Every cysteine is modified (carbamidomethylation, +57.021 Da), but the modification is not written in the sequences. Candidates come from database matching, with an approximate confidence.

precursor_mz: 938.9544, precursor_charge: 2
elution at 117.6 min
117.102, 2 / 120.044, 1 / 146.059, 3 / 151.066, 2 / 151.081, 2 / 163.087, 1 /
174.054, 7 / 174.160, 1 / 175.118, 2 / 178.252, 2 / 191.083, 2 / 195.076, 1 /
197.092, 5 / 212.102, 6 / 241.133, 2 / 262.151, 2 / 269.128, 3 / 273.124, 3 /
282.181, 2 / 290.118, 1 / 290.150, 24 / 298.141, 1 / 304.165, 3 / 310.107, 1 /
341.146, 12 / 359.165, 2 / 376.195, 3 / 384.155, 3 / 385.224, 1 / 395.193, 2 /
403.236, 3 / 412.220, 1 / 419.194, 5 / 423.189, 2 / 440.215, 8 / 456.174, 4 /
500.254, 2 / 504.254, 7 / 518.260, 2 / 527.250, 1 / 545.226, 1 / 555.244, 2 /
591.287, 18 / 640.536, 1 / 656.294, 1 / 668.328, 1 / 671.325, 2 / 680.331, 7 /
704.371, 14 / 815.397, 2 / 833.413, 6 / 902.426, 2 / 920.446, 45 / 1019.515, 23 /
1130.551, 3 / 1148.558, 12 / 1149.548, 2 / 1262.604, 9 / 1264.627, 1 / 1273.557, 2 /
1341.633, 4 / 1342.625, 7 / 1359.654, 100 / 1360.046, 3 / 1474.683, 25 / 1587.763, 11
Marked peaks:
- 175.12: y1 +R
- 262.15: y2 +S
- 376.20: y3 +N
- 504.25: y5 +GA
- 591.29: y6 +S
- 704.37: y7 +I
- 833.41: y8 +E
- 920.45: y9 +S
- 1019.52: y10 +V
- 1148.56: y11 +E
- 1262.60: y12 +N
- 1359.65: y13 +P
- 680.33: y13 2+
- 1474.68: y14 +D
- 1587.76: y15 +L
- 290.15: b2 +VW[Trp->Kynurenin]
- 403.24: b3 +L
- 518.26: b4 +D
- 359.17: y3-NH3
- 815.40: y8-H2O
- 1130.55: y11-H2O
- 1341.63: y13-H2O
- 1342.63: y13-NH3
- 671.33: y13-H2O 2+
- 385.22: b3-H2O
- 500.25: b4-H2O
- 212.10: int. PN
- 304.17: int. W[Trp->Kynurenin]L
- 341.15: int. PNE
- 419.19: int. W[Trp->Kynurenin]LD
- 440.22: int. LDPN
- 456.17: int. DPNE
- 527.25: int. PNEVS
- 656.29: int. PNEVSE
Candidate: VW[Trp->Kynurenin]LDPNEVSEISGANSR, 85%
PTMs: oxidation to kynurenine on W2
Chemical formula: C79H125N23O30
Theoretical neutral mass: 1875.8963 Da
Mass error: -1.1 ppm
Bonds covered: 14 of 16
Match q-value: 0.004
Protein's organism: Caenorhabditis elegans
Measured neutral mass: 1875.894 Da
Order not fixed by the main ion series: V1-W2, G13-A14

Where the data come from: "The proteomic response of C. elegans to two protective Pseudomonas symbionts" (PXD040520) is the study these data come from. The sample was sourced from Caenorhabditis elegans. The sample: material: whole body; genotype: wild type; treatment: Pseudomonas lurida MYb11; time: 12 h post L4 (young adult); medium: peptone-free medium plates. Digested with trypsin. The peptide ions were fragmented by HCD; the mass spectrometer was Orbitrap Fusion Lumos.